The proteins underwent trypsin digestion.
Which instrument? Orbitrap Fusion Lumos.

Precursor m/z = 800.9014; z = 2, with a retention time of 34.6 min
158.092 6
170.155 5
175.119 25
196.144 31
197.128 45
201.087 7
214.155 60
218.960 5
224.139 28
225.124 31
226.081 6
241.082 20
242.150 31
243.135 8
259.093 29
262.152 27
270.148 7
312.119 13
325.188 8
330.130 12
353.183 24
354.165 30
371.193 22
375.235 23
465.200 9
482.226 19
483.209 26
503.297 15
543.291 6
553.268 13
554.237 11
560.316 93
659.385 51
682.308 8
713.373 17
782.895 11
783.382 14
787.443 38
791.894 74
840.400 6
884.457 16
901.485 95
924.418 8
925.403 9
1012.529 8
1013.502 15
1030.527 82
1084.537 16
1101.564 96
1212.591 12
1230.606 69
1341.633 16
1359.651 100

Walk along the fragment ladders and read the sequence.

The precursor ion at m/z 800.9014 carries charge 2+, so its neutral mass is 1599.788 Da.

In the y series, reading runs from the C-terminus and begins at water plus a proton (19.018):
y1 175.119: +156.101 = R
y2 262.152: +87.033 = S
y3 375.235: +113.083 = L/I
y4 503.297: +128.062 = Q
y5 560.316: +57.019 = G
y6 659.385: +99.069 = V
y7 787.443: +128.058 = Q
y8 901.485: +114.042 = N
y9 1030.527: +129.042 = E
y10 1101.564: +71.037 = A
y11 1230.606: +129.042 = E
y12 1359.651: +129.045 = E
From the last y ion to the whole peptide (MH+): 241.14 = perhaps L/I + Q (order unknown)

Here is the b series, read from the N-terminus and starting from a proton (1.007):
b2 242.150: +241.143 = perhaps L/I + Q (order unknown)
b3 371.193: +129.043 = E

Reading, N- to C-terminus: {241.143}EEAENQVGQLSR (unresolved stretches are given as masses). Mass does not tell L from I, so L stands for either.

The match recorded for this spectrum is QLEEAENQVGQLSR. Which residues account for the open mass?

Gap 241.143 -> QL (241.143)
Whole peptide: calculated 1599.785 Da, measured 1599.788.

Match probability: 0.99
Ion assignments: 1359.651 -> y12, 1101.564 -> y10, 901.485 -> y8, 560.316 -> y5, 1030.527 -> y9, 791.894 -> prec-18^2+, 1230.606 -> y11, 214.155 -> a2, 659.385 -> y6, 787.443 -> y7, 242.150 -> b2, 225.124 -> b2-17, 354.165 -> b3-17, 259.093 -> int. EE, 224.139 -> b2-18, 262.152 -> y2, 483.209 -> b4-17, 175.119 -> y1, 353.183 -> b3-18, 375.235 -> y3, 371.193 -> b3, 241.082 -> int. EE-18, 482.226 -> b4-18, 1084.537 -> y10-17, 884.457 -> y8-17, 1341.633 -> y12-18, 503.297 -> y4, 1013.502 -> y9-17, 312.119 -> int. EEA-18, 1212.591 -> y11-18, 330.130 -> int. EEA, 682.308 -> b6-18, 243.135 -> int. LE, 201.087 -> int. EA, 543.291 -> y5-17, 158.092 -> y1-17